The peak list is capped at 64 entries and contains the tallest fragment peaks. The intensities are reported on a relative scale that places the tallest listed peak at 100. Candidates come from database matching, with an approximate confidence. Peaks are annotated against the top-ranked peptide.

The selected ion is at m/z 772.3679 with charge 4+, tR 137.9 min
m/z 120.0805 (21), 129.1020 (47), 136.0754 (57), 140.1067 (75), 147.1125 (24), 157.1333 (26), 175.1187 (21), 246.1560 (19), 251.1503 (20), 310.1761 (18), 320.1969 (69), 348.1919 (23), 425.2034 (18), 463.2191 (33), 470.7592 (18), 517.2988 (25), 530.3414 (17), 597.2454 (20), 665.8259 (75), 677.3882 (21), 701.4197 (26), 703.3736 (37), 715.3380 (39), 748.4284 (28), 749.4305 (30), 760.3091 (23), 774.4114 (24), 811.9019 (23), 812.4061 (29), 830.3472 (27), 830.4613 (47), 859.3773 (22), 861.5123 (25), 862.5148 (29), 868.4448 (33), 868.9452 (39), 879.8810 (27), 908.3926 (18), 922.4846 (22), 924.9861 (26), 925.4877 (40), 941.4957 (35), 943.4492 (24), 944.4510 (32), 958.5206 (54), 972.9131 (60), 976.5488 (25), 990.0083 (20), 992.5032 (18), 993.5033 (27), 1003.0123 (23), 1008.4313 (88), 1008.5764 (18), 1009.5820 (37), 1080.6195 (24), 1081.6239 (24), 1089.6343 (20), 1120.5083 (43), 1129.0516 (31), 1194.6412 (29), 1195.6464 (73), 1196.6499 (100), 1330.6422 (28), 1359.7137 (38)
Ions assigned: 129.1020 is y1-18; 136.0754 is Imm-Y; 147.1125 is y1; 251.1503 is b2; 470.7592 is y7-18(2+); 517.2988 is y4; 597.2454 is b5; 701.4197 is y5; 760.3091 is b6; 830.3472 is b13(2+); 830.4613 is y6; 859.3773 is b7; 879.8810 is b14(2+); 908.3926 is b15(2+); 941.4957 is y7-17; 958.5206 is y7; 972.9131 is b16(2+); 1008.4313 is b17(2+)
Peptide candidates:
#1 HIDC[Carbamidomethyl]AYVYQNEHEVGEAIQEK[Propionyl]IQEK: strong
Modifications: carbamidomethylation on C4 and propionylation on K21
Calculated monoisotopic mass: 3085.4451 Da
Cleavages seen: 14 of 24

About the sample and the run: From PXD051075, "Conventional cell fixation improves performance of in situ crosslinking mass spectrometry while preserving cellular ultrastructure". Organisms in this study: Escherichia coli and Homo sapiens. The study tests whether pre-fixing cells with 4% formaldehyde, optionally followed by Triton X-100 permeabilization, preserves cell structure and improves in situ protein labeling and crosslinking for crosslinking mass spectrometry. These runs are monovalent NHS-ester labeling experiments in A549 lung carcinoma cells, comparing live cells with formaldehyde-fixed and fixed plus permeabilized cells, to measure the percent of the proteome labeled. Enzyme used for proteolysis: trypsin. Data were collected with HCD fragmentation on Orbitrap Eclipse.